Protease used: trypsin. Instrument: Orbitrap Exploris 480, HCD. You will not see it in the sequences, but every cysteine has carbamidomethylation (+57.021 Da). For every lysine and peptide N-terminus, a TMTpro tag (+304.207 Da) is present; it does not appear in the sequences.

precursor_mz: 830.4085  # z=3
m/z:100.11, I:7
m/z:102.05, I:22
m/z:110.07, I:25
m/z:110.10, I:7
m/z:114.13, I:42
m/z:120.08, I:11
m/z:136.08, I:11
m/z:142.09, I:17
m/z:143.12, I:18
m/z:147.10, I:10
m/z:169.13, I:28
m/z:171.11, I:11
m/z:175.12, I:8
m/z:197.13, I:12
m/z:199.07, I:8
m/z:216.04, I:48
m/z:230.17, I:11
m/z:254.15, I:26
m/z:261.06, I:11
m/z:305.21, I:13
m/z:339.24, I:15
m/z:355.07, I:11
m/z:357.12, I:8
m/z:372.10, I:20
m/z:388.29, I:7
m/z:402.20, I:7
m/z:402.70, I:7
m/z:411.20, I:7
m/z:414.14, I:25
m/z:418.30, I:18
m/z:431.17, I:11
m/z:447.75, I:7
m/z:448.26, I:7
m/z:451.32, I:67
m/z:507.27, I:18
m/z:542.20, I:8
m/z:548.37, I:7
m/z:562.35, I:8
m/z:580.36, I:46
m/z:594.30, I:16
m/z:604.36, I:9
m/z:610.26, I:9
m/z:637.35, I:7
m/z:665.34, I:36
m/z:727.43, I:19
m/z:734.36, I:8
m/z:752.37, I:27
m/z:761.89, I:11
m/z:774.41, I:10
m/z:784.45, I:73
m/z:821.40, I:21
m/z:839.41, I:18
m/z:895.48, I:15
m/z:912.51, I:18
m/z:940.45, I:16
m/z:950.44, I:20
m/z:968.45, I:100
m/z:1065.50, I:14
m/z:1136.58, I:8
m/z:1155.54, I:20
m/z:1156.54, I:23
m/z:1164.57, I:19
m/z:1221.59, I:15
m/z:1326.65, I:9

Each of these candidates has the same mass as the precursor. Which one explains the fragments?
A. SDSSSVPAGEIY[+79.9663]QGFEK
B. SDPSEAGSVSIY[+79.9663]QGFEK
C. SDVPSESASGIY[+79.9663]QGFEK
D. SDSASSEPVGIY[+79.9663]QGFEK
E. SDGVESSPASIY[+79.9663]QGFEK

Candidate D. b and y ions matched: 9 for A, 8 for B, 9 for C, 15 for D and 8 for E.

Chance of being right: 0.99
Peak identities:
mz,ion
451.32,y1
580.36,y2
727.43,y3
784.45,y4
912.51,y5
1155.54,y6
507.27,b2
594.30,b3
665.34,b4
752.37,b5
839.41,b6
968.45,b7
1065.50,b8
1164.57,b9
1221.59,b10
562.35,y2-H2O
895.48,y5-NH3
447.75,y5-H2O(2+)
734.36,b5-H2O
821.40,b6-H2O
950.44,b7-H2O
637.35,a4
940.45,a7
1136.58,a9
143.12,internal GI-CO
169.13,internal PV-CO
171.11,internal GI
197.13,internal PV
254.15,internal PVG
357.12,internal IY[+79.9663]
372.10,internal Y[+79.9663]Q
414.14,internal GIY[+79.9663]
542.20,internal GIY[+79.9663]Q
610.26,internal PVGIY[+79.9663]
102.05,imm E
120.08,imm F
136.08,imm Y
216.04,imm Y(ph)
305.21,tag ion
448.26,y5-H2O(2+) isotope
1156.54,y6 isotope